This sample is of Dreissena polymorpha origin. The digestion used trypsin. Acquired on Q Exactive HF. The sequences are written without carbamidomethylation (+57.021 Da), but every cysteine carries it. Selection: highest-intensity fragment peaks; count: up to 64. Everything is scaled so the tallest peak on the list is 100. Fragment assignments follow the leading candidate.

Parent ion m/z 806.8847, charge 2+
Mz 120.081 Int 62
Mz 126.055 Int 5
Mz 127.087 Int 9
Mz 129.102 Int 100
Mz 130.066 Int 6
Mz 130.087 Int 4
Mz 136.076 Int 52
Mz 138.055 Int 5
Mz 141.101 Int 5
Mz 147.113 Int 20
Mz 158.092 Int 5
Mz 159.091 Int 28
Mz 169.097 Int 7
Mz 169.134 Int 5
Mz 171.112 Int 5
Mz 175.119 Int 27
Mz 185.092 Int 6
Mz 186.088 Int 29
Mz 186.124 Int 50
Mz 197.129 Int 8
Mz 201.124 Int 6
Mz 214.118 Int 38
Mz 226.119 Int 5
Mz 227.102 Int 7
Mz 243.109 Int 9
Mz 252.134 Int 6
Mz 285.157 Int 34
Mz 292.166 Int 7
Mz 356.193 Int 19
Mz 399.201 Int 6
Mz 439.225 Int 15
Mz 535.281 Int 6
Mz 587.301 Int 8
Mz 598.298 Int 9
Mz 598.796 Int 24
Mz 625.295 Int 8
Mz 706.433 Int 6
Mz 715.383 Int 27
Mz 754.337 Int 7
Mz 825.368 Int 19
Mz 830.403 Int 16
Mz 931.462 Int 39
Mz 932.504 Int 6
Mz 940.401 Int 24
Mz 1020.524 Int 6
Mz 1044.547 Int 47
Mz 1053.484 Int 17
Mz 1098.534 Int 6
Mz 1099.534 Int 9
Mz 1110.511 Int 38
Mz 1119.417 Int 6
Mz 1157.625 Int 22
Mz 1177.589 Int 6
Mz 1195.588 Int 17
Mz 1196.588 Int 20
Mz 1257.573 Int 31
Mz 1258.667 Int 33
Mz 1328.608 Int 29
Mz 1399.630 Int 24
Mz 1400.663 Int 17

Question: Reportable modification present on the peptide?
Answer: The answer is no.

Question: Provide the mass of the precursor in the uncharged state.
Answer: Result 1611.755 Da; calc: (m/z − 1.00728) × 2.

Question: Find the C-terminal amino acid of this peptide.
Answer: Arginine, written R.

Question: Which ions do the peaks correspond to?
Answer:
y1+ +R 175.119
y5+ 625.295
y6+ +E 754.337
y7+ +A 825.368
y8+ +D 940.401
y9+ +L 1053.484
y10+ +G 1110.511
y11+ +F 1257.573
y12+ +A 1328.608
b2+ +NV 214.118
b3+ +A 285.157
b4+ +A 356.193
y1-NH3+ 158.092
a2+ 186.124
int VA 171.112
immonium F 120.081
immonium Y 136.076

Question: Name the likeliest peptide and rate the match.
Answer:
* NVAAFGLDAEAEYSR (confident, 99%)

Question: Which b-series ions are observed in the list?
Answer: b2, b3 and b4.

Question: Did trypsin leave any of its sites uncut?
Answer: None.

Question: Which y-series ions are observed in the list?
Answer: y1, y5, y6, y7, y8, y9, y10, y11 and y12.